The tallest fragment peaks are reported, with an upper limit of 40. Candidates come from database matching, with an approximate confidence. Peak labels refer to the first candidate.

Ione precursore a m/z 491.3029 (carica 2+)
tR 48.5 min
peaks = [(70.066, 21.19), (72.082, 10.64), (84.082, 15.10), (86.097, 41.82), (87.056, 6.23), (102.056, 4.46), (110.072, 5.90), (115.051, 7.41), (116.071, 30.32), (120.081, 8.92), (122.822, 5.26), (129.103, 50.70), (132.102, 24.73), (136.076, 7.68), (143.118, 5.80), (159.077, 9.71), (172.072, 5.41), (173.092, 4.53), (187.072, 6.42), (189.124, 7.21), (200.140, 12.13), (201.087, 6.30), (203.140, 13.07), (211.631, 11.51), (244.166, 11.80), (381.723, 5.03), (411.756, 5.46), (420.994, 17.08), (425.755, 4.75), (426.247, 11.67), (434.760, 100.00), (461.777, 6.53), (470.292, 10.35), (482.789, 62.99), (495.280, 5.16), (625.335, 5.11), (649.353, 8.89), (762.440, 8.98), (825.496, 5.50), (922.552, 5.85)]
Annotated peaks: y1 +L 132.102, y2 +A 203.140, y8 825.496, b8++ 425.755, b4-NH3 495.280, b6-NH3 649.353, b7-NH3 762.440, b7-NH3++ 381.723, precursor-NH3++ 482.789, imm(P) 70.066, imm(L/I) 86.097
Top candidate: RAQRPGLAL
Match confidence: high, 99%
Monoisotopic mass: 980.5879 Da
Error: +3.4 ppm
Explained intensity: 34%
Species: Homo sapiens
Precursor neutral mass: 980.591 Da

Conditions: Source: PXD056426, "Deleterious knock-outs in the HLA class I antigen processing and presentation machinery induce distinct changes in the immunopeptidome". The sample comes from Homo sapiens. Conditions of this sample: strain: HAP1; material: cultured cells; extract: HLA class I immunopeptides (W6/32 immunoprecipitation). Was there a digestion step? No, the peptides were measured without protease treatment. Spectra were recorded on Q Exactive HF using HCD fragmentation.